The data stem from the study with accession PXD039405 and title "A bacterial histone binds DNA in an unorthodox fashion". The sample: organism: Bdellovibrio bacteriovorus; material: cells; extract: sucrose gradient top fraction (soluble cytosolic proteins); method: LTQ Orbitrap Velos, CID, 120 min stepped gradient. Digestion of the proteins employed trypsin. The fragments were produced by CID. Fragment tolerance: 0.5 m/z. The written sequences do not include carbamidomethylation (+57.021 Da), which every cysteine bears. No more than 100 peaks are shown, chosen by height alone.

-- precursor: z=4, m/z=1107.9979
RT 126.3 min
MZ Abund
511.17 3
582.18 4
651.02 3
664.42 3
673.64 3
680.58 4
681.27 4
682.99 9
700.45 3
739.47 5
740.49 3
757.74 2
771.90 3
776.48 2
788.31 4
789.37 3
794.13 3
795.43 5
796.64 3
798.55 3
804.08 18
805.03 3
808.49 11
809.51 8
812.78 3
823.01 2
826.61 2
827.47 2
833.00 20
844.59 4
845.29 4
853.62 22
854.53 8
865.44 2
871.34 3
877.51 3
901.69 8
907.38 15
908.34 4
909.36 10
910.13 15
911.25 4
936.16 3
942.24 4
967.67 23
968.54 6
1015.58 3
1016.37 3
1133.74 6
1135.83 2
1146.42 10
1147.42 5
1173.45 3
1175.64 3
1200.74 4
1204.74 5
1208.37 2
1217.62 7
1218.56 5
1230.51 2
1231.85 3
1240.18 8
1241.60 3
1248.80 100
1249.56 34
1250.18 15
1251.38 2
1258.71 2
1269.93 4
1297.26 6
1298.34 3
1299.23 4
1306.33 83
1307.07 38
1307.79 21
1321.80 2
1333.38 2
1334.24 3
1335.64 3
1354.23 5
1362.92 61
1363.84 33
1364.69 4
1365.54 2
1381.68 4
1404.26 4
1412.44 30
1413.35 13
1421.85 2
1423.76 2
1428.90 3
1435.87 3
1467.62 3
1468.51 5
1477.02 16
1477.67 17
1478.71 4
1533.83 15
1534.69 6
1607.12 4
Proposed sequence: MANDFRGDPAAAM(ox)LEVLDPEQNNNFQDHYLELEYDLSK, 85%; or M(ox)ANDFRGDPAAAMLEVLDPEQNNNFQDHYLELEYDLSK, 5%
The site of the modification is ambiguous.
Molecular formula: C192H286N50O67S2; Error: -7.4 ppm; Bond coverage: 9 of 37; From protein: Lon protease (lon, A0A161PEK6); Location: 426-463; Observed mass: 4427.962 Da
Annotation for the first candidate:
682.99 b13^2+
804.08 b15^2+
833.00 y20^3+
853.62 b16^2+
907.38 b8
908.34 b8 13C
910.13 b17^2+
967.67 b18^2+
1146.42 b11
1147.42 b11 13C
1217.62 b12
1218.56 b12 13C
1248.80 y20^2+
1306.33 y21^2+
1307.07 b24-H2O^2+ or b24-NH3^2+
1362.92 y22^2+
1412.44 y23^2+
1477.02 y24^2+
1477.67 b14
1478.71 b14 13C